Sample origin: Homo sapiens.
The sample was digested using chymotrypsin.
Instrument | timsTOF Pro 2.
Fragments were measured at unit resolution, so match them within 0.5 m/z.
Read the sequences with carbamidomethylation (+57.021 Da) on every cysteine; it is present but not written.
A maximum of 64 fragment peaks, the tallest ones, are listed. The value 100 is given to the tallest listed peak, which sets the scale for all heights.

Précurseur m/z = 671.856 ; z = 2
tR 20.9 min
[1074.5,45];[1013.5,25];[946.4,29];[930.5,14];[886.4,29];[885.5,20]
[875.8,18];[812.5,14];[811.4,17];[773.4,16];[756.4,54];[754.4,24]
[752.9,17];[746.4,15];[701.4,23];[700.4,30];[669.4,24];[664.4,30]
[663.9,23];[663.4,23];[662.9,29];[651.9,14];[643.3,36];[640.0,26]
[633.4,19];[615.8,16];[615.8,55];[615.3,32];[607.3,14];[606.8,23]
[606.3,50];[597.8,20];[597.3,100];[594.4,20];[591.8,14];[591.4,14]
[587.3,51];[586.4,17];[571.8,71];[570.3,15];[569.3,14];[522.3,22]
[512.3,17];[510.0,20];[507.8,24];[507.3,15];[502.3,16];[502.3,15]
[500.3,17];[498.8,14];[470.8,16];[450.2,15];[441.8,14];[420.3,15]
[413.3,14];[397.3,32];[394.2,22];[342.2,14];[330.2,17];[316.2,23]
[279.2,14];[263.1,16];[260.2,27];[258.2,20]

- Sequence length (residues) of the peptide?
  11 residues long.

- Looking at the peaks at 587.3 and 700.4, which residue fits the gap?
  gap=113.1; residue=leucine or isoleucine (L/I); residue mass=113.1

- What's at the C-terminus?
  Leucine or isoleucine (L/I).

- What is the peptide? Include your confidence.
  SLEKEIMDKHL
Reliability: 99%

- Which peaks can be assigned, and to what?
  b3 (330.2), y3 (397.3), y8^2 (507.3), y4 (512.3), b5-18 (569.3), b5-17 (570.3), y9^2 (571.8), b5 (587.3), b10^2 (606.3), y5 (643.3), precursor-18^2 (662.9), b6 (700.4), y6 (756.4), y7 (885.5), b8 (946.4), y8 (1013.5), b9 (1074.5)

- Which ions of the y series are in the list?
  y3, y4, y5, y6, y7, y8 and y9.

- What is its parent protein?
  Transcription factor A, mitochondrial (TFAM, Q00059), residues 128 to 138.